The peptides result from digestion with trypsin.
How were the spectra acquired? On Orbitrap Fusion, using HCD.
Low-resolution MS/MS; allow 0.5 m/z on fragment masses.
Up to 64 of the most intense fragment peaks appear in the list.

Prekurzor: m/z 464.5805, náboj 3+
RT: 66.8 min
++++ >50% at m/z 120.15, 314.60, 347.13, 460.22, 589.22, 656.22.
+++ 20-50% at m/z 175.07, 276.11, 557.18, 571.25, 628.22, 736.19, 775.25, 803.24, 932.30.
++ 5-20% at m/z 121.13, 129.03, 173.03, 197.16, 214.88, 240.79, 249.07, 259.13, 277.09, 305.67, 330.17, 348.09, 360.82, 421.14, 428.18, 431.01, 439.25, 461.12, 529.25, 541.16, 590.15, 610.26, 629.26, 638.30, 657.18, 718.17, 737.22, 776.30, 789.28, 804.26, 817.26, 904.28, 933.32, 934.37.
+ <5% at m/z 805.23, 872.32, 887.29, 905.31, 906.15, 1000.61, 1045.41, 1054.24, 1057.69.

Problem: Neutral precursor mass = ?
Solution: Taking the proton mass 1.00728 off the m/z and then multiplying by 3 gives 1390.720 Da.

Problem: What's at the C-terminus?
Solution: The residue is arginine (R).

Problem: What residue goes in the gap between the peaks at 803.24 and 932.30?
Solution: Spacing 129.06 -> glutamate (E), residue mass 129.04.

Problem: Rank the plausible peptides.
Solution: DGVREVFELATR
Assignment confidence: 99%

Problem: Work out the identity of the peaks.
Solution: {"120.15": "immonium F", "173.03": "b2", "175.07": "y1", "214.88": "b4++", "259.13": "y2-NH3", "276.11": "y2", "330.17": "y3-NH3", "347.13": "y3", "428.18": "b4", "460.22": "y4", "461.12": "y4 isotope", "557.18": "b5", "571.25": "y5-H2O", "589.22": "y5", "590.15": "y5 isotope", "610.26": "y10++", "638.30": "b6-H2O", "656.22": "b6", "657.18": "b6 isotope", "736.19": "y6", "737.22": "y6 isotope", "803.24": "b7", "804.26": "b7 isotope", "932.30": "b8", "933.32": "b8 isotope", "1045.41": "b9"}

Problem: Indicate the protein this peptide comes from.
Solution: MGC64296 protein (rhoa.L, Q7SZA9), residues 165 to 176 (not unique: other genes encoding it, 3).